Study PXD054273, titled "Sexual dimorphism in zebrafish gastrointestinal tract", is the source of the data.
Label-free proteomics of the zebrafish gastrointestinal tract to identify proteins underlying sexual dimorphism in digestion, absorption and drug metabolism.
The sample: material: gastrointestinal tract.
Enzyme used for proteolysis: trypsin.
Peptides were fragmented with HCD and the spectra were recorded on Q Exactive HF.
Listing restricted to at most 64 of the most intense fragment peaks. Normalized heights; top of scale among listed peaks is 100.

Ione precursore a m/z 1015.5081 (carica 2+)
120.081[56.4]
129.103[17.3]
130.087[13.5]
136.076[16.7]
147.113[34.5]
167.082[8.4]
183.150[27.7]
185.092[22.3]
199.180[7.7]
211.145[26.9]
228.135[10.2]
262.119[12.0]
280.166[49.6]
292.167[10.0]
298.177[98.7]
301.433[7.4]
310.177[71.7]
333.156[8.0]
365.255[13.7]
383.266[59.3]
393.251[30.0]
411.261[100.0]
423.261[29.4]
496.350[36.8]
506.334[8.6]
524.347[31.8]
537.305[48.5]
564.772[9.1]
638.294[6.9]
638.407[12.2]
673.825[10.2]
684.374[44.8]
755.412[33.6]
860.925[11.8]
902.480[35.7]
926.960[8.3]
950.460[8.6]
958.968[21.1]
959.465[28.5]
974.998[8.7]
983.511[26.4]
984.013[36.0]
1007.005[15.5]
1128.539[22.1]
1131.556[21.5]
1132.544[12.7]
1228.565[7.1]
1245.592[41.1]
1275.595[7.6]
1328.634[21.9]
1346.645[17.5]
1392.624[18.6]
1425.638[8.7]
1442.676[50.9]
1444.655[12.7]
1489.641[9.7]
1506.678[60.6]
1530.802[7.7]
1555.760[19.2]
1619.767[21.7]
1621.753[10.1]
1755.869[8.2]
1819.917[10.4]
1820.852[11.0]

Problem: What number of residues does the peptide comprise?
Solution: It contains 17 residues.

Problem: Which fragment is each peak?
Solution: y1 at 147.11, y2 at 310.18, y3 at 423.26, y4 at 537.31, y5 at 684.37, y6 at 755.41, y7 at 902.48, y9 at 1131.56, y10 at 1245.59, y11 at 1392.62, y12 at 1506.68, y13 at 1619.77, y16++ at 958.97, b2 at 211.15, b3 at 298.18, b4 at 411.26, b5 at 524.35, b10 at 1128.54, b12 at 1346.65, y1-H2O at 129.10, y1-NH3 at 130.09, y2-H2O at 292.17, y10-NH3 at 1228.57, y12-CH4SO at 1442.68, y12-NH3 at 1489.64, y13-CH4SO at 1555.76, y15-CH4SO at 1755.87, y16-NH3++ at 950.46, b3-H2O at 280.17, b4-H2O at 393.25, b5-H2O at 506.33, b12-H2O at 1328.63, b16-CH4SO at 1819.92, a2 at 183.15, a4 at 383.27, a5 at 496.35, precursor-CH4SO++ at 983.51, precursor-NH3++ at 1007.01, int(PS-H2O) at 167.08, int(PS) at 185.09, int(IN) at 228.14, int(FN) at 262.12, int(AFN) at 333.16, imm F at 120.08, imm Y at 136.08, y16++ isotope at 959.47, precursor-CH4SO++ isotope at 984.01

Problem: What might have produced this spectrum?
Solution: LPSLINM(+15.99)NNDFAFNLYK - 99%

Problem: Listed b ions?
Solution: b2, b3, b4, b5, b10 and b12.